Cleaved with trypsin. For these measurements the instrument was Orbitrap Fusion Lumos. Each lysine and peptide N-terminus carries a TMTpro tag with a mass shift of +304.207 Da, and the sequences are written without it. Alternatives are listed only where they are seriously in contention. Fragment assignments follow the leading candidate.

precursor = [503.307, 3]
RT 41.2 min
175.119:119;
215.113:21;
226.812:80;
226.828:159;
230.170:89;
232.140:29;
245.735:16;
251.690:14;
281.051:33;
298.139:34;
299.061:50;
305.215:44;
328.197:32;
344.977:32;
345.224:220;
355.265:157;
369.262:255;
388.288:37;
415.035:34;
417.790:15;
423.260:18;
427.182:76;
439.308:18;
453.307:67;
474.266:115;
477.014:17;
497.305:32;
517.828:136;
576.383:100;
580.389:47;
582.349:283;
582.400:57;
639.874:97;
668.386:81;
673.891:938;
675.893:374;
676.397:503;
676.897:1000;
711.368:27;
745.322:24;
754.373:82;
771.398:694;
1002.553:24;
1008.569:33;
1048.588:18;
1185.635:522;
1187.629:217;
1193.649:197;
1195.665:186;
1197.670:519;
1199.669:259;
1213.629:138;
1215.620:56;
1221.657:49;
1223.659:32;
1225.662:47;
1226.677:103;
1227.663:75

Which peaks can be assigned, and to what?
y7 = 771.398, b5^2 = 582.349, b1^2 = 369.262, y3 = 345.224, b4^2 = 517.828, y1 = 175.119, y4 = 474.266, y7-NH3 = 754.373, internal PAEE = 427.182, b3^2 = 453.307, cleaved tag = 305.215, internal PAE = 298.139, y3-NH3 = 328.197, precursor-H2O^3 = 497.305, y2 = 232.140, y2-NH3 = 215.113, b2^2 = 417.790

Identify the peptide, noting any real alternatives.
* KPAEELGR (prob. 99%)